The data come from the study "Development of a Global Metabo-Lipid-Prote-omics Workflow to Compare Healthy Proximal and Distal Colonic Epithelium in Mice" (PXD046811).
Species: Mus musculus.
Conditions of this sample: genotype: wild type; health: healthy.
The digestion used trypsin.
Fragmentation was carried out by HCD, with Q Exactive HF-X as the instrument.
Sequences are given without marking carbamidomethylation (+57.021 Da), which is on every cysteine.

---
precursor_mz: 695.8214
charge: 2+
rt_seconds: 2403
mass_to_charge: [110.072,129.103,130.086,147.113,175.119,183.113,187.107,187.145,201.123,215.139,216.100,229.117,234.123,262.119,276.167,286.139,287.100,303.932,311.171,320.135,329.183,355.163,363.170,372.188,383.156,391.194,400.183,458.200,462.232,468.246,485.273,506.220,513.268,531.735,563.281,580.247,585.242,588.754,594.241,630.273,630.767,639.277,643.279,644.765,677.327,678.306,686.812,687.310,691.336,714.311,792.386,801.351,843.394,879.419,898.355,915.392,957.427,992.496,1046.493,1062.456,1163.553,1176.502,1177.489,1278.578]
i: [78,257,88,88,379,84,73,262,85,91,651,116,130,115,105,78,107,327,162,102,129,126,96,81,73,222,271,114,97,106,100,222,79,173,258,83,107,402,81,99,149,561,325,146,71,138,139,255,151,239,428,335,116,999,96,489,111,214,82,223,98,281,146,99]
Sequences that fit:
1. ITNFNSAHDTDR, probability 0.99
Elemental formula: C57H87N19O22; Intensity explained: 53%; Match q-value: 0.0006; Source protein: Protein-glutamine gamma-glutamyltransferase E (Tgm3, Q08189); Protein's organism: Mus musculus; Termini: one end was not made by the enzyme
Fragment annotation:
110.072: imm H
175.119: y1
187.145: a2
215.139: b2
216.100: internal TN
234.123: internal NF-CO
262.119: internal NF
311.171: b3-H2O
329.183: b3
391.194: y3
458.200: y8^2
506.220: y4
531.735: y9^2
580.247: y10-NH3^2
588.754: y10^2
630.273: y11-H2O^2
630.767: y11-NH3^2
639.277: y11^2
643.279: y5
677.327: b6
686.812: precursor-H2O^2
687.310: precursor-NH3^2
714.311: y6
801.351: y7
898.355: y8-NH3
915.392: y8
1062.456: y9
1176.502: y10